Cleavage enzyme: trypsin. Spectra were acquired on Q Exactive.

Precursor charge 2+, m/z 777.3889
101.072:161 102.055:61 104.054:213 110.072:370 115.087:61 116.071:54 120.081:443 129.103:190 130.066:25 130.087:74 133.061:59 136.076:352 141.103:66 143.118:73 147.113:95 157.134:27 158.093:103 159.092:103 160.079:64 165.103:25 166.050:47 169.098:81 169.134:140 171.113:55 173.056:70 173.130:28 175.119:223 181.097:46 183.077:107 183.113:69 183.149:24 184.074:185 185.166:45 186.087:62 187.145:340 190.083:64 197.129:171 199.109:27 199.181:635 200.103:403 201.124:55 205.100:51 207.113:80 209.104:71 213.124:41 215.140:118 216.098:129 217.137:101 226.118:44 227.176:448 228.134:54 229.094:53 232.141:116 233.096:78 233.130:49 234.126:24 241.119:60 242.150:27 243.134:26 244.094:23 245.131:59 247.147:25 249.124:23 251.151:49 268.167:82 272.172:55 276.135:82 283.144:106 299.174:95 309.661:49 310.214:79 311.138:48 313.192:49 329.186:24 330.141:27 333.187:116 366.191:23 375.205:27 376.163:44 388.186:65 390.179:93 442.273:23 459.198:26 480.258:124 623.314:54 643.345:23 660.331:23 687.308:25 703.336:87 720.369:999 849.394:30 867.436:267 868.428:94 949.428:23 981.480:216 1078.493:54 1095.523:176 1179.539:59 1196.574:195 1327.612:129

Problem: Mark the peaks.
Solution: 720.369 y_6, 199.181 a_2, 227.176 b_2, 120.081 Imm-F, 867.436 y_7, 175.119 y_1, 981.480 y_8, 104.054 Imm-M, 1196.574 y_10, 1095.523 y_9, 1327.612 y_11, 216.098 internal-TN, 480.258 y_4, 232.141 y_2, 333.187 y_3, 158.093 y_1-NH3, 217.137 internal-LM-CO, 703.336 y_6-NH3, 233.096 internal-MT, 388.186 internal-FPE(me), 241.119 internal-PE(me), 245.131 internal-LM, 1179.539 y_10-NH3, 1078.493 y_9-NH3, 623.314 y_5, 229.094 internal-NN, 205.100 internal-MT-CO, 376.163 internal-NNF, 213.124 internal-PE(me)-CO, 330.141 internal-TNN, 249.124 internal-FT

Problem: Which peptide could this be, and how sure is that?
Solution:
#1 LLMTNNFPE(me)FTGR: probable, 90%

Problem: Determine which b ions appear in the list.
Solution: b2.

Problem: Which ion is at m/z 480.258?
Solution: Assignment for m/z 480.258: y_4, i.e. the last 4 residues (FTGR), charge 1+.

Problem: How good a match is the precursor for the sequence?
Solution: Error in ppm: -4.9 (calculated m/z 777.3927).

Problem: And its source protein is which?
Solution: Glutamate synthase [NADH] (en(am)-2, V5IN94), residues 1695 to 1707.